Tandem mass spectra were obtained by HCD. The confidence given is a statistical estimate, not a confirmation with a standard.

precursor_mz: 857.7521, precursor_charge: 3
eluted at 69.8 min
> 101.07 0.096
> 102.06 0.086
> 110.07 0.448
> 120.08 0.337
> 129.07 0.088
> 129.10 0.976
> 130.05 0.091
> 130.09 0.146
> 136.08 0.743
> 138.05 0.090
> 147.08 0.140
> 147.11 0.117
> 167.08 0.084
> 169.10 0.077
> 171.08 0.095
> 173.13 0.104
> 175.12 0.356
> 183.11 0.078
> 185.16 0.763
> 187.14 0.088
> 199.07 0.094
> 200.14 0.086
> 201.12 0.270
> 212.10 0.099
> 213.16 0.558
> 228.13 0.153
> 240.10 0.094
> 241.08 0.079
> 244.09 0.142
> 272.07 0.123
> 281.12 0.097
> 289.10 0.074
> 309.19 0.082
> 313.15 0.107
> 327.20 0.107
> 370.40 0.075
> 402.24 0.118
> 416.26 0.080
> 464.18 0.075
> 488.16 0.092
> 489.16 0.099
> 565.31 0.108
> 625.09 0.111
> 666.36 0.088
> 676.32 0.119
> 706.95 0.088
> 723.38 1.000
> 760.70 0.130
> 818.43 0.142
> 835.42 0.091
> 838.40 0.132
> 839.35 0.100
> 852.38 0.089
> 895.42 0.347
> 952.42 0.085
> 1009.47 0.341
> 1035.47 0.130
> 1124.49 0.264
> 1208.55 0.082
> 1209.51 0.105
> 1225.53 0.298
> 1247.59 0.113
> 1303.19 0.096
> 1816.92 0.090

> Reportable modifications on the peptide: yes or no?
No, there is none to report.

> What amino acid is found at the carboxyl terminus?
Glutamine (Q)

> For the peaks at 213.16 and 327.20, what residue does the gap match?
The step is 114.04; asparagine (N) has residue mass 114.04 and matches it.

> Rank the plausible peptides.
VLNPSGAKTDTYVTDNGDGTYRVQ (high)

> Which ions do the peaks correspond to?
immonium Q (101.07), y1-H2O (129.07), y1-NH3 (130.05), immonium Y (136.08), y1 (147.08), internal-VT-CO (173.13), internal-VT-H2O (183.11), a2 (185.16), internal-AK (200.14), internal-VT (201.12), internal-NP (212.10), b2 (213.16), y2-H2O (228.13), b3-H2O (309.19), internal-PSGA (313.15), b3 (327.20), y3 (402.24), y4 (565.31), y5 (666.36), y6 (723.38), y7 (838.40), y15 2+ (852.38), y8 (895.42), y9 (1009.47), y10 (1124.49), y11 (1225.53)

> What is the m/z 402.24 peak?
m/z 402.24 = y3; the last 3 residues (RVQ), charge 1+.

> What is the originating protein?
Filamin-C (FLNC, Q14315), residues 1292 to 1315.

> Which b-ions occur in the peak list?
b2 and b3.